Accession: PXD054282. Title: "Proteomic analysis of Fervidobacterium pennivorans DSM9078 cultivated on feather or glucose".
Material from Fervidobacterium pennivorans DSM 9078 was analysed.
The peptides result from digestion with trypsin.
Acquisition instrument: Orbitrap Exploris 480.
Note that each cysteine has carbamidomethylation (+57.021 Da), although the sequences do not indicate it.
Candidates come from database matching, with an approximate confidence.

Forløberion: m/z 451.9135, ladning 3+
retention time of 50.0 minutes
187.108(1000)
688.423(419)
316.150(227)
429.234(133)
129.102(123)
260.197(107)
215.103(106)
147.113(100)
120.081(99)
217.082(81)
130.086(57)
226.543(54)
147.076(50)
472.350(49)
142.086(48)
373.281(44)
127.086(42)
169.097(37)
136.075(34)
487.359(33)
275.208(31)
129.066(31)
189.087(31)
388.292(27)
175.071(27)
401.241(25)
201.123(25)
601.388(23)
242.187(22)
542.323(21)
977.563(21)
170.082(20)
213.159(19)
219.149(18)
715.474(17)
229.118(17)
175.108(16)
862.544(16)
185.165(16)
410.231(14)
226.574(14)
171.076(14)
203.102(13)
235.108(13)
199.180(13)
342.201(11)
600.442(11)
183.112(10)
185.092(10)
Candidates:
  SSTTDFDIVIKK [90%]
Formula: C60H100N14O21
Theoretical neutral mass: 1352.7187 Da
Bond coverage: 9 of 11
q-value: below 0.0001
Protein match: Uncharacterized protein (Ferpe_1343, H9UD27)
Residues: 355-366
Organism: Fervidobacterium pennivorans
Observed mass: 1352.719 Da
Specificity: one end was not made by the enzyme
Annotation: 120.081 = immonium F, 129.102 = y1-H2O, 130.086 = y1-NH3, 147.076 = a2, 147.113 = y1, 175.071 = b2, 275.208 = y2, 388.292 = y3, 487.359 = y4, 600.442 = y5, 715.474 = y6, 862.544 = y7, 977.563 = y8